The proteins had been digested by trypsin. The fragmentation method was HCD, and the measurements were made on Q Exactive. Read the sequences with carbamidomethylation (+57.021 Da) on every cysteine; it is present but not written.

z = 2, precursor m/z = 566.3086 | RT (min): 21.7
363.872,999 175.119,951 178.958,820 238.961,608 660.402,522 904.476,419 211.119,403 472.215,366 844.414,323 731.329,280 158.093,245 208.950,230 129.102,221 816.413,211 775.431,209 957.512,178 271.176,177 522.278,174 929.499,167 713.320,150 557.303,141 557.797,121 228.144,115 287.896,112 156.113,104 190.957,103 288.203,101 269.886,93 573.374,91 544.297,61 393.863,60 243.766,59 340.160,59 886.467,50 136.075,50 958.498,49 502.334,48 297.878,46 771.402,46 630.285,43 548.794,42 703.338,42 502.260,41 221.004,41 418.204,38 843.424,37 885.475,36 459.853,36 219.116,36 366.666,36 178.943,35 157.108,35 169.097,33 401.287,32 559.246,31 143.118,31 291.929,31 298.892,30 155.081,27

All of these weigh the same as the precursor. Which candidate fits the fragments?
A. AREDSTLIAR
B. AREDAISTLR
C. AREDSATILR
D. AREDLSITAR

Answer: C, AREDSATILR.

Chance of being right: 0.99
Explained peaks:
m/z 175.119: y1
m/z 288.203: y2
m/z 401.287: y3
m/z 502.334: y4
m/z 573.374: y5
m/z 660.402: y6
m/z 775.431: y7
m/z 904.476: y8
m/z 228.144: b2
m/z 472.215: b4
m/z 559.246: b5
m/z 630.285: b6
m/z 731.329: b7
m/z 844.414: b8
m/z 157.108: y1-H2O
m/z 158.093: y1-NH3
m/z 271.176: y2-NH3
m/z 886.467: y8-H2O
m/z 522.278: y9-NH3^2
m/z 211.119: b2-NH3
m/z 340.160: b3-NH3
m/z 713.320: b7-H2O
m/z 703.338: a7
m/z 557.303: p-H2O^2
m/z 557.797: p-NH3^2